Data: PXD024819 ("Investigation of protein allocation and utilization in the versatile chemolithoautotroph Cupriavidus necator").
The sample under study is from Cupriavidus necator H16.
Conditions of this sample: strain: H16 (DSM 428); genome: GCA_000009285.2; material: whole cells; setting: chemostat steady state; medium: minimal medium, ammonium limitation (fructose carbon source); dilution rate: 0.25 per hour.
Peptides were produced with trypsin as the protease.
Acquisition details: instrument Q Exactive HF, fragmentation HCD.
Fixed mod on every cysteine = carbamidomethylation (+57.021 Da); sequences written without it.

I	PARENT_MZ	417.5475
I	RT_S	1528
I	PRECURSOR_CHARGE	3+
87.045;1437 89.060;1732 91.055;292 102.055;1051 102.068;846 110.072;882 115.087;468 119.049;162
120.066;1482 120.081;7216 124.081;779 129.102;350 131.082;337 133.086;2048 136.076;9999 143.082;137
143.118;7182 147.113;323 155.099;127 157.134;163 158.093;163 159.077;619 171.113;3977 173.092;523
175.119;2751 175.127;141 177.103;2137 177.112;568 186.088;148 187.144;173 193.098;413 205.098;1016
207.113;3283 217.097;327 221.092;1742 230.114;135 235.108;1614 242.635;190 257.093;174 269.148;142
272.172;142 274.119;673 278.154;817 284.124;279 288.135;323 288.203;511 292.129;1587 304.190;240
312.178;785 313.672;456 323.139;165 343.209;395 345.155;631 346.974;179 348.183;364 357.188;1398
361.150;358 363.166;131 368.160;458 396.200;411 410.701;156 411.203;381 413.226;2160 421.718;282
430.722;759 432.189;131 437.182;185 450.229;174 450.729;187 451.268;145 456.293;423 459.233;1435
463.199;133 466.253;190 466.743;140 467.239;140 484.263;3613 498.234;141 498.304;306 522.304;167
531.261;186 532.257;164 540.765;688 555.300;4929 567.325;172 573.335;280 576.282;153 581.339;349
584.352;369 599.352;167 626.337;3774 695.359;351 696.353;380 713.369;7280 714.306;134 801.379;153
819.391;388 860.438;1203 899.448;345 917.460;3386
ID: VAYGFSAAATHR (0.99)
PTMs: none | Molecular formula: C56H83N17O16 | Monoisotopic mass: 1249.6204 Da | Explained intensity: 80% | Observed mass: 1249.621 Da
Matched peaks: 175.12 y(1); 312.18 y(2); 413.23 y(3); 484.26 y(4); 242.64 y(4)++; 555.30 y(5); 278.15 y(5)++; 626.34 y(6); 313.67 y(6)++; 713.37 y(7); 357.19 y(7)++; 860.44 y(8); 430.72 y(8)++; 917.46 y(9); 459.23 y(9)++; 540.77 y(10)++; 576.28 y(11)++; 171.11 b(2); 158.09 y(1)-NH3; 396.20 y(3)-NH3; 466.25 y(4)-H2O; 467.24 y(4)-NH3; 269.15 y(5)-H2O++; 695.36 y(7)-H2O; 348.18 y(7)-H2O++; 421.72 y(8)-H2O++; 899.45 y(9)-H2O; 450.23 y(9)-H2O++; 532.26 y(10)-NH3++; 143.12 a(2); 115.09 internal AA-CO; 131.08 internal SA-CO; 143.08 internal AA; 159.08 internal SA; 173.09 internal AT; 177.10 internal GF-CO; 193.10 internal YG-CO; 205.10 internal GF; 207.11 internal AY-CO; 221.09 internal YG; 230.11 internal SAA; 235.11 internal AY; 292.13 internal AYG; 363.17 internal GFSA; 368.16 internal YGF; 110.07 immonium H; 120.08 immonium F; 136.08 immonium Y; 450.73 y(9)-H2O++ isotope